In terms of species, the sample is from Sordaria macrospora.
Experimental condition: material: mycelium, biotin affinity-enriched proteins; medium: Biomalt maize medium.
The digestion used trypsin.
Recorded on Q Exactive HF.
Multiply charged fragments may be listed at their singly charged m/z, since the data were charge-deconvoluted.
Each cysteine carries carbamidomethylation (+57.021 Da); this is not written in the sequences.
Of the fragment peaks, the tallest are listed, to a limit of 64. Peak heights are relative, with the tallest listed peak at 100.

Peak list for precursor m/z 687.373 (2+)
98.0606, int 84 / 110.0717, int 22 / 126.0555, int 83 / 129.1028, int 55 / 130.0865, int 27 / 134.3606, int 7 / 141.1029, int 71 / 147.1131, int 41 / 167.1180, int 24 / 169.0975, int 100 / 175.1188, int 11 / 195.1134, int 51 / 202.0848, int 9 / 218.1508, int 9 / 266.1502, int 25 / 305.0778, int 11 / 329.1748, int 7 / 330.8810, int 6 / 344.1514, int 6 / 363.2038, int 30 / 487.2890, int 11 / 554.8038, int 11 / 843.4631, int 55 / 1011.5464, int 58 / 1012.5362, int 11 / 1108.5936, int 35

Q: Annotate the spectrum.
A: 147.1131 is y1 +K | 218.1508 is y2 +A | 487.2890 is y5 +PTA | 843.4631 is y9 | 1011.5464 is y11 +PA | 1108.5936 is y12 +P | 554.8038 is y12²⁺ | 169.0975 is b2 +PA | 266.1502 is b3 +P | 363.2038 is b4 +P | 129.1028 is y1-H2O | 130.0865 is y1-NH3 | 141.1029 is a2 | 167.1180 is PP-CO internal | 195.1134 is PP internal

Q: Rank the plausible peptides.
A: PAPPPAPASTPTAAK [0.99]